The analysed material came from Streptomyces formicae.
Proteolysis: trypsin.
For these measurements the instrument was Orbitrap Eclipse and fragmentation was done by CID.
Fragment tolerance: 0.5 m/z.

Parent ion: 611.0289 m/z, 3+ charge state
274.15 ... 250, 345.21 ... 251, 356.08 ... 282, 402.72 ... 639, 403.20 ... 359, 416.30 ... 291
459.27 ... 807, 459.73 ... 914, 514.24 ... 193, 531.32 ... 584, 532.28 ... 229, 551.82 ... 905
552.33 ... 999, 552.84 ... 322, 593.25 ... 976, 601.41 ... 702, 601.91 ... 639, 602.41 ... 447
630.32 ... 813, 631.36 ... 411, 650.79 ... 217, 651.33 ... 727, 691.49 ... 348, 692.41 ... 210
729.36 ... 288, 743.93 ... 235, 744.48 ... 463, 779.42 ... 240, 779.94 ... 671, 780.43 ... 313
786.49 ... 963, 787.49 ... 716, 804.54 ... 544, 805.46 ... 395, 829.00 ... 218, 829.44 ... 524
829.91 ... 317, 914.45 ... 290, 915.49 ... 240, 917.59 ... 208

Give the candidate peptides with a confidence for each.
[+304.2071]-LAAMLLQGVVDAAVR (0.99)

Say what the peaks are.
| m/z | ion |
|---|---|
| 274.15 | y(2) |
| 345.21 | y(3) |
| 416.30 | y(4) |
| 531.32 | y(5) |
| 532.28 | y(5) isotope |
| 552.33 | b(8) 2+ |
| 601.41 | b(9) 2+ |
| 630.32 | y(6) |
| 631.36 | y(6) isotope |
| 651.33 | b(10) 2+ |
| 691.49 | b(4) |
| 729.36 | y(7) |
| 743.93 | b(12) 2+ |
| 779.94 | b(13) 2+ |
| 786.49 | y(8) |
| 804.54 | b(5) |
| 829.44 | b(14) 2+ |
| 914.45 | y(9) |
| 917.59 | b(6) |

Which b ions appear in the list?
b4, b5, b6, b8, b9, b10, b12, b13 and b14.

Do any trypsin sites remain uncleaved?
Zero missed sites.

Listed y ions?
y2, y3, y4, y5, y6, y7, y8 and y9.